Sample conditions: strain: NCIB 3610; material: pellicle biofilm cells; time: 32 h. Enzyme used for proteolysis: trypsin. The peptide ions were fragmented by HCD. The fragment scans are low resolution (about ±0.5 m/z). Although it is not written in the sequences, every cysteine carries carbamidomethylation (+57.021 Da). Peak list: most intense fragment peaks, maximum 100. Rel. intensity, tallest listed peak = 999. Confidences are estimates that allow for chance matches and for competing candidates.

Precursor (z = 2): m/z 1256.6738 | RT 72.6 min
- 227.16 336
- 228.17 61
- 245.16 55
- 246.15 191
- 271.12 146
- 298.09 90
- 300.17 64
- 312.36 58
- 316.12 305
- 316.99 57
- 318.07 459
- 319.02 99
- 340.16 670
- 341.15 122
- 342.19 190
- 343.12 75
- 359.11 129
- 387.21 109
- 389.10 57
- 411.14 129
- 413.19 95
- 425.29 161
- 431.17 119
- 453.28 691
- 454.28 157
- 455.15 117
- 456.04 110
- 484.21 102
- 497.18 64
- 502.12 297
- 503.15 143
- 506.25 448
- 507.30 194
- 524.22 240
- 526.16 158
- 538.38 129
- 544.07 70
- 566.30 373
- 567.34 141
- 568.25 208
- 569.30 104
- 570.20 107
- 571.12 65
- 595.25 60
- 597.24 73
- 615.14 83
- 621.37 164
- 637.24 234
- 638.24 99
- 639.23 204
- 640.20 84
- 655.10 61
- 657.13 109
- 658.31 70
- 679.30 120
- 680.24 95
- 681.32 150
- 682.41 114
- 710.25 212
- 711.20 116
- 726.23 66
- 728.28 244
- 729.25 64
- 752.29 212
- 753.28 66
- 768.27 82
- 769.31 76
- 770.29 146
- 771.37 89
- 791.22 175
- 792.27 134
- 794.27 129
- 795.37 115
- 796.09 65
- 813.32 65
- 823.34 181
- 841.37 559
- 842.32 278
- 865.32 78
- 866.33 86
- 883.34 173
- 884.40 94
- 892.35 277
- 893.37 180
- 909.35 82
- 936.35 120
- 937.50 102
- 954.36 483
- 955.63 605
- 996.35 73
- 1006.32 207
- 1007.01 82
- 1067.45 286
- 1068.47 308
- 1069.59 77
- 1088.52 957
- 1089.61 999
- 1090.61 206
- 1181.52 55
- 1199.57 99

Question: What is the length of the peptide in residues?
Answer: A total of 23 residues.

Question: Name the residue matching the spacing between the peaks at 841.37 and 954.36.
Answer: Observed difference: 112.99. Matching residue: leucine or isoleucine (L/I). Residue mass: 113.08.

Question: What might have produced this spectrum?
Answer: ALMADPELLILDEPVTGLDFIAR - confident

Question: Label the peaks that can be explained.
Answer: 246.15 [y2+ +AR]; 506.25 [y4+ +FI]; 621.37 [y5+ +D]; 791.22 [y7+ +GL]; 892.35 [y8+ +T]; 1088.52 [y10+ +PV]; 316.12 [b3+ +ALM]; 387.21 [b4+ +A]; 502.12 [b5+ +D]; 728.28 [b7+ +PE]; 841.37 [b8+ +L]; 954.36 [b9+ +L]; 1067.45 [b10+ +I]; 1199.57 [y11-H2O+]; 298.09 [b3-H2O+]; 484.21 [b5-H2O+]; 710.25 [b7-H2O+]; 823.34 [b8-H2O+]; 936.35 [b9-H2O+]; 813.32 [a8+]; 359.11 [y3+ or a4+]; 507.30 [y4+ iso1]; 711.20 [b7-H2O+ iso1]; 729.25 [b7+ iso1]; 842.32 [b8+ iso1]; 893.37 [y8+ iso1]

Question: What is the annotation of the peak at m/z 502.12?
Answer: The peak at m/z 502.12 belongs to b5+, i.e. the first 5 residues (ALMAD), charge 1+.